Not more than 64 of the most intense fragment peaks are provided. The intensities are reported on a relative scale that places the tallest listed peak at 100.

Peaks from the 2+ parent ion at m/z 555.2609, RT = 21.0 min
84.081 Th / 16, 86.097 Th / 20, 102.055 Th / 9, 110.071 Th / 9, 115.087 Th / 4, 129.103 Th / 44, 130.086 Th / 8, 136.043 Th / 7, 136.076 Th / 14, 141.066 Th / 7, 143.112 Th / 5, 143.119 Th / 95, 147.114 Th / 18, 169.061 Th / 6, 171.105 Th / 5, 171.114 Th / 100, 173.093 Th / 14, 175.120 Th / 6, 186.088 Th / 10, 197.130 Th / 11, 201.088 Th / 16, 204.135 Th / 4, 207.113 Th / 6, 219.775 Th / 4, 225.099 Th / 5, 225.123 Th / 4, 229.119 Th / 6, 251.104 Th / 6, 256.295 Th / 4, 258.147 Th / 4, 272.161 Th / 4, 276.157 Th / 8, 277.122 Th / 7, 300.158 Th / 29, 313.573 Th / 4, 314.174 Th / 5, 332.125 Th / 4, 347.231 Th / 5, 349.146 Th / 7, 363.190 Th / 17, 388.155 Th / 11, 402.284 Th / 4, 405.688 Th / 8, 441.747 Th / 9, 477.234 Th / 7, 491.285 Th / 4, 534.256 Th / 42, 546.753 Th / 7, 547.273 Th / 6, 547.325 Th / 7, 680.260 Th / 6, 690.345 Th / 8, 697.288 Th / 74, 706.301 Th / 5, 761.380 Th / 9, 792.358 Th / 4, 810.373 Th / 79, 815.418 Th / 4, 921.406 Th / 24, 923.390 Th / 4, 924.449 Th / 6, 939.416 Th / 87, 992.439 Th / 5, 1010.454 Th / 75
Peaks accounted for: 147.114 is y1 +K, 276.157 is y2 +E, 363.190 is y3 +S, 477.234 is y4 +N, 534.256 is y5 +G, 697.288 is y6 +M[Dioxidation], 349.146 is y6++, 810.373 is y7 +L, 405.688 is y7++, 939.416 is y8 +E, 1010.454 is y9 +A, 171.114 is b2 +VA, 300.158 is b3 +E, 129.103 is y1-H2O, 130.086 is y1-NH3, 258.147 is y2-H2O, 680.260 is y6-NH3, 792.358 is y7-H2O, 921.406 is y8-H2O, 992.439 is y9-H2O, 143.119 is a2, 272.161 is a3, 546.753 is precursor-NH3++, 173.093 is AE-CO internal, 201.088 is AE internal, 277.122 is LM[Dioxidation] internal, 314.174 is AEL internal, 84.081 is immonium K-NH3, 86.097 is immonium L/I, 102.055 is immonium E
Possible sequences: {"VAELM[Dioxidation]GNSEK": 0.90}
Mods: dioxidation on M5 | Monoisotopic mass: 1108.5070 Da | Precursor error: +0.2 ppm | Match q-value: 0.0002 | Observed mass: 1108.507 Da | Residues the ladder does not order: none

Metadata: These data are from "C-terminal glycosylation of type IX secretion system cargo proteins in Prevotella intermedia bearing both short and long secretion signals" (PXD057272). This sample is of Prevotella intermedia ATCC 25611 = DSM 20706 origin. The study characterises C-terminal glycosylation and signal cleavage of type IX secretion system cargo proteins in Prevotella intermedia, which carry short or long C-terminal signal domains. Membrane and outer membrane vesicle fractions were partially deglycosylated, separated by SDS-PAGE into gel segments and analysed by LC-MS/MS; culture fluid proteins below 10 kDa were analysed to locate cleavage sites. Peptides were produced with trypsin as the protease. Instrument = Orbitrap Fusion Lumos.